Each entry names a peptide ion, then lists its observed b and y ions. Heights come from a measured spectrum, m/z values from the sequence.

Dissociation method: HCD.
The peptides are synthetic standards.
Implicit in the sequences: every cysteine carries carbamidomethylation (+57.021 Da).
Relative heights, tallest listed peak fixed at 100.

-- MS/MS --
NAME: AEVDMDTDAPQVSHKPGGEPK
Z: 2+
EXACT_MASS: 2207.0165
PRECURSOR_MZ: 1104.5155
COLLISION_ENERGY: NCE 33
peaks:
  201.0870;47 b2
  244.1656;39 y2
  415.1823;31 b4
  584.3038;100 y6
  630.8384;20 y12^2
  666.3569;10 y13^2
  712.3988;28 y7
  723.8704;12 y14^2
  849.4577;14 y8
  936.4897;39 y9
  1004.4756;16 y19^2
  1035.5582;16 y10
  1260.6696;58 y12
  1331.7067;24 y13
  1446.7335;13 y14
  1624.7272;13 b15

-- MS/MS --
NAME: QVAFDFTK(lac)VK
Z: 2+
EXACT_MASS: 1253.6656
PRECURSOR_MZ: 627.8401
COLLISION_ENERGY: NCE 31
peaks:
  147.1128;61 y1
  228.1343;40 b2
  246.1812;18 y2
  299.1714;15 b3
  347.7103;3 y5^2
  405.2238;1 y6^2
  446.2973;24 y3
  478.7580;3 y7^2
  547.3450;33 y4
  694.4134;62 y5
  809.4404;89 y6
  956.5088;46 y7
  1027.5459;100 y8
  1108.5674;1 b9
  1126.6143;6 y9

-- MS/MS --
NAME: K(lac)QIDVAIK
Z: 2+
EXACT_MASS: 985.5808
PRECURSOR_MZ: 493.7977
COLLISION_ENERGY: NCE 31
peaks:
  147.1128;100 y1
  260.1969;27 y2
  273.1683;17 y5^2
  329.1819;37 b2
  331.2340;21 y3
  364.2029;2 b6^2
  430.3024;16 y4
  442.2660;21 b3
  545.3293;16 y5
  557.2930;12 b4
  656.3614;13 b5
  658.4134;68 y6
  727.3985;11 b6
  786.4720;20 y7
  840.4825;1 b7

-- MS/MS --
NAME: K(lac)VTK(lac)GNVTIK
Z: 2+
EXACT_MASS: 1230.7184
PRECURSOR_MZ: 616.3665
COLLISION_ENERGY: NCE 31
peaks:
  147.1128;18 y1
  260.1969;8 y2
  300.1918;28 b2
  329.6921;1 b5^2
  361.2445;11 y3
  386.7136;1 b6^2
  401.2395;20 b3
  416.2504;4 y7^2
  460.3130;5 y4
  466.7742;5 y8^2
  516.3084;4 y9^2
  574.3559;2 y5
  601.3555;2 b4
  631.3774;30 y6
  772.4199;2 b6
  831.4935;18 y7
  871.4883;2 b7
  932.5411;100 y8
  972.5360;2 b8
  1031.6095;10 y9

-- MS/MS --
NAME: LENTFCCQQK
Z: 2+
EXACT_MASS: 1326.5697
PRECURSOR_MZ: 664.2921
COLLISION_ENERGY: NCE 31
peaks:
  147.1128;50 y1
  243.1339;94 b2
  275.1714;12 y2
  357.1768;22 b3
  362.1493;6 y5^2
  403.2299;9 y3
  435.6835;6 y6^2
  458.2245;22 b4
  486.2073;5 y7^2
  563.2606;49 y4
  723.2913;94 y5
  765.3236;3 b6
  870.3597;96 y6
  971.4073;50 y7
  1085.4503;100 y8
  1214.4929;13 y9

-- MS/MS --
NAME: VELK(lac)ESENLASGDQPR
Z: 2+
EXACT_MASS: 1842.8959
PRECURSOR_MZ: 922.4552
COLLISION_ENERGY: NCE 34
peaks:
  175.1190;49 y1
  229.1183;71 b2
  272.1717;31 y2
  342.2024;21 b3
  400.2303;53 y3
  542.3184;9 b4
  572.2787;28 y5
  659.3107;52 y6
  730.3478;70 y7
  835.3994;5 b15^2
  843.4319;25 y8
  957.4749;50 y9
  1086.5175;34 y10
  1173.5494;93 y11
  1302.5920;100 y12
  1502.7081;21 y13
  1615.7922;11 y14

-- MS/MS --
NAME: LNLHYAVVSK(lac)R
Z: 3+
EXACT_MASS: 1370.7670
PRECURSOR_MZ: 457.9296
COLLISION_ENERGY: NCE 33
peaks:
  175.1190;34 y1
  228.1343;8 b2
  231.6372;3 y3^2
  281.1714;2 y4^2
  321.1739;2 b5^2
  341.2183;8 b3
  375.2350;15 y2
  462.2671;100 y3
  478.2773;9 b4
  516.2853;15 y8^2
  561.3355;76 y4
  572.8273;1 y9^2
  629.8488;3 y10^2
  641.3406;12 b5
  660.4039;25 y5
  712.3777;26 b6
  731.4410;40 y6
  811.4461;11 b7
  894.5043;48 y7
  1031.5632;9 y8

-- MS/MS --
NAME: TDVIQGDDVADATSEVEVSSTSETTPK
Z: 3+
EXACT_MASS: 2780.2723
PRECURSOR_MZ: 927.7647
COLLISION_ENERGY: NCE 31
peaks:
  147.1128;15 y1
  217.0819;34 b2
  244.1656;53 y2
  288.1554;15 y5^2
  316.1503;100 b3
  345.2133;13 y3
  382.1953;1 y7^2
  429.2344;30 b4
  446.2609;9 y4
  557.2930;27 b5
  575.3035;6 y5
  614.3144;6 b6
  662.3356;18 y6
  697.3383;6 y13^2
  729.3414;7 b7
  740.8543;1 y14^2
  763.3832;29 y7
  844.3683;4 b8
  850.4153;16 y8
  884.4102;1 y17^2
  919.9287;6 y18^2
  937.4473;49 y9
  943.4367;18 b9
  1014.4738;6 b10
  1036.5157;17 y10
  1129.5007;8 b11
  1165.5583;27 y11
  1200.5378;5 b12
  1233.5719;1 y24^2
  1264.6267;17 y12
  1301.5856;6 b13
  1393.6693;5 y13
  1480.7013;5 y14
  1517.6602;1 b15
  1616.7286;1 b16
  1652.7861;1 y16

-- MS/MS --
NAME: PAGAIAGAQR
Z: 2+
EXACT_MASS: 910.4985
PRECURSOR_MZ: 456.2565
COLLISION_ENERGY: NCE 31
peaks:
  169.0972;43 b2
  175.1190;42 y1
  226.1186;38 b3
  297.1557;70 b4
  303.1775;3 y2
  374.2146;2 y3
  410.2398;2 b5
  431.2361;18 y4
  481.2769;3 b6
  502.2732;68 y5
  615.3573;50 y6
  686.3944;13 y7
  743.4158;100 y8
  814.4530;80 y9

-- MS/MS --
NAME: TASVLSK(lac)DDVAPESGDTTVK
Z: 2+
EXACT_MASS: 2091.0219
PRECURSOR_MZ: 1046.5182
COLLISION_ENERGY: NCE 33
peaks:
  147.1128;13 y1
  173.0921;13 b2
  246.1812;4 y2
  260.1241;17 b3
  347.2289;6 y3
  359.1925;13 b4
  448.2766;16 y4
  472.2766;7 b5
  563.3035;2 y5
  620.3250;8 y6
  707.3570;19 y7
  836.3996;6 y8
  933.4524;100 y9
  989.4786;4 b9
  1004.4895;54 y10
  1103.5579;14 y11
  1218.5848;14 y12
  1333.6118;32 y13
  1533.7279;9 y14
  1620.7599;20 y15
  1733.8440;8 y16